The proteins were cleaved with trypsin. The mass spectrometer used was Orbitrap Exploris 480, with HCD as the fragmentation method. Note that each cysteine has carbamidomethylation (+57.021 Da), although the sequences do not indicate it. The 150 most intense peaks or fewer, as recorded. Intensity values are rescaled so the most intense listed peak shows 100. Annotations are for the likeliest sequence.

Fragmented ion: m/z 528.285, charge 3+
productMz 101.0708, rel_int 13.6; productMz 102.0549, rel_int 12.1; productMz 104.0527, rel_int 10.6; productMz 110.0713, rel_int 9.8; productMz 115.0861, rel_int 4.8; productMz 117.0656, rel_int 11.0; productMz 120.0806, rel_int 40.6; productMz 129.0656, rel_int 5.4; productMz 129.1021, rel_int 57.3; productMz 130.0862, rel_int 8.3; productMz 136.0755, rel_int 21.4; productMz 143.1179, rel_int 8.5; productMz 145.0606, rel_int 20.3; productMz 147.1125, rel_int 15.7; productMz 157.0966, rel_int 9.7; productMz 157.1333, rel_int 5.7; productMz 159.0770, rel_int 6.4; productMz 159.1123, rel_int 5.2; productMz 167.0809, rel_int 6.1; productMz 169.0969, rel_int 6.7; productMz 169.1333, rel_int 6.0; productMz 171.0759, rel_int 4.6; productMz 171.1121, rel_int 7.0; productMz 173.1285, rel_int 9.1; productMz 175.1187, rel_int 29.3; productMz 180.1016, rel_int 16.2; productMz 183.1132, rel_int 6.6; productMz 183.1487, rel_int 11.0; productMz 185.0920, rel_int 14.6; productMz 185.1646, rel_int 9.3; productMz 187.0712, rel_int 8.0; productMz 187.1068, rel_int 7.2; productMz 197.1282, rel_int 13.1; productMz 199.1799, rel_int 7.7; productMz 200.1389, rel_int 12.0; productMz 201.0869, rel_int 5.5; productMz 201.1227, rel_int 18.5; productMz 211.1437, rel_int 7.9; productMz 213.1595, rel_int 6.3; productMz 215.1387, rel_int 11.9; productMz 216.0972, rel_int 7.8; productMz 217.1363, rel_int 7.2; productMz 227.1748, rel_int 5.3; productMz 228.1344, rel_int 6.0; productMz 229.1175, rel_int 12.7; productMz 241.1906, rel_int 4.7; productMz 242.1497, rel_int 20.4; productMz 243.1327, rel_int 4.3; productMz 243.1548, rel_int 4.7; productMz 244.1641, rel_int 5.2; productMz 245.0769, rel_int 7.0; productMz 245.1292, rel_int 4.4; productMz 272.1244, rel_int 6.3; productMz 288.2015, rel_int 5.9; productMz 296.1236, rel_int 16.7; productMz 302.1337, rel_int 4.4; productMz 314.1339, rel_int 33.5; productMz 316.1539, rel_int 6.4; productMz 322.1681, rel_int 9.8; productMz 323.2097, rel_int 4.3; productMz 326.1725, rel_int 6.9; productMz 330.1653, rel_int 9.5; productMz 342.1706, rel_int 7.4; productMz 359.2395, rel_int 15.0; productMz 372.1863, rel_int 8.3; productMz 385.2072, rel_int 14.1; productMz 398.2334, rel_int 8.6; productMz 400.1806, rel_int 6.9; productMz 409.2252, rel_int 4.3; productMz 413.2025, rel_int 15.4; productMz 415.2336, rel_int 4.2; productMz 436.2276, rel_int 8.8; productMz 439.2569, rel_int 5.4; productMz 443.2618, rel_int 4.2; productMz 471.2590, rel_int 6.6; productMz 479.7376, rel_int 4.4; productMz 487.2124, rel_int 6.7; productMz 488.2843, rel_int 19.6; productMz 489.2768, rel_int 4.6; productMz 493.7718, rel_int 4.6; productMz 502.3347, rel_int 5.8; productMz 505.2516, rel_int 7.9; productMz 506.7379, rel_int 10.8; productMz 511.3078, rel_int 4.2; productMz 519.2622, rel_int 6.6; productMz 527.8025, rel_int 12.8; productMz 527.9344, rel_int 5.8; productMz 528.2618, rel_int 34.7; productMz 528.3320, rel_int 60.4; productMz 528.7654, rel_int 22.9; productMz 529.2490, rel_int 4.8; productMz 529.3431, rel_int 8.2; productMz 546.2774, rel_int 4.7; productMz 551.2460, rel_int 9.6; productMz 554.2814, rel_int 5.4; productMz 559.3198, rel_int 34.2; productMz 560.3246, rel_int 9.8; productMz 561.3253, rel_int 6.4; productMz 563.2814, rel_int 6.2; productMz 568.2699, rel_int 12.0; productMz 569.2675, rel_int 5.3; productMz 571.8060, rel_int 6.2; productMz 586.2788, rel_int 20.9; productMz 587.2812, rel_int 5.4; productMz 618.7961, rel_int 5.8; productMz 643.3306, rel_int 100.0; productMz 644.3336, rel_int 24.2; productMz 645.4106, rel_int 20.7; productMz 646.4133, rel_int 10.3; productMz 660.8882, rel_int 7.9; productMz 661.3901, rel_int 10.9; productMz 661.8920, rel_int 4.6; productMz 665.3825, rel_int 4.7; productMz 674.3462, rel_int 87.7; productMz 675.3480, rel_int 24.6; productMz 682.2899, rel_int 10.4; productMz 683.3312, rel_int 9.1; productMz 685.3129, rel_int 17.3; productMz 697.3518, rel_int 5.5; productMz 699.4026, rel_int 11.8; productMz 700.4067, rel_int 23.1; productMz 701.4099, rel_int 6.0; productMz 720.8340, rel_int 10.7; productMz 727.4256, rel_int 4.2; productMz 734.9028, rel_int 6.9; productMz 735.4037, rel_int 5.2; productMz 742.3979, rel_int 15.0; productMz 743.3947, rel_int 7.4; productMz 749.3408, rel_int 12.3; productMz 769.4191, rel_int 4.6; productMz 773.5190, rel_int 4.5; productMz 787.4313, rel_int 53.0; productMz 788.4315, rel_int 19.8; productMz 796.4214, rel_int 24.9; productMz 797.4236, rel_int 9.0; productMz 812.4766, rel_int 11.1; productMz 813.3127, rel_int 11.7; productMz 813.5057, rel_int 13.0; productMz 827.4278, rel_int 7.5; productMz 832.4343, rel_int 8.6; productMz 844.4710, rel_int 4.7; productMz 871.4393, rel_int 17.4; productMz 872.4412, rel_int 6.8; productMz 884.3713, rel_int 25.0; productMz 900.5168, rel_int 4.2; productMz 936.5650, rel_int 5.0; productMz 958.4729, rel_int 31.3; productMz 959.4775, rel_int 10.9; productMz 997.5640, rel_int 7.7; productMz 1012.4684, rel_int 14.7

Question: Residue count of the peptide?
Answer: 15 amino acid residues.

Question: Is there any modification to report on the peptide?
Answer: None.

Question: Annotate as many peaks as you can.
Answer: 175.1187 (y1 +R), 288.2015 (y2 +I), 359.2395 (y3 +A), 488.2843 (y4 +E), 559.3198 (y5 +A), 674.3462 (y6 +D), 787.4313 (y7 +L), 900.5168 (y8 +L), 997.5640 (y9 +P), 742.3979 (y14 2+), 187.1068 (b2 +VS), 372.1863 (b4 +QG), 471.2590 (b5 +V), 586.2788 (b6 +D), 683.3312 (b7 +P), 796.4214 (b8 +L), 769.4191 (y7-H2O), 385.2072 (y7-H2O 2+), 169.0969 (b2-H2O), 568.2699 (b6-H2O), 159.1123 (a2), 443.2618 (a5), 272.1244 (internal GVD), 326.1725 (internal DPL), 400.1806 (internal QGVD), 439.2569 (internal DPLL), 101.0708 (imm(Q)), 102.0549 (imm(E)), 560.3246 (y5 iso1), 561.3253 (y5 iso2), 587.2812 (b6 iso1), 675.3480 (y6 iso1), 788.4315 (y7 iso1), 797.4236 (b8 iso1)

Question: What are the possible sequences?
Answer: VSQGVDPLLDAEAIR
Reliability: confident, 99%
Looks chimeric with: SGADEIKAMMDNFR/3 at m/z 528.91, with 145.0606 (b2), 216.0972 (b3), 436.2276 (y3), 884.3713 (y7), 1012.4684 (y8)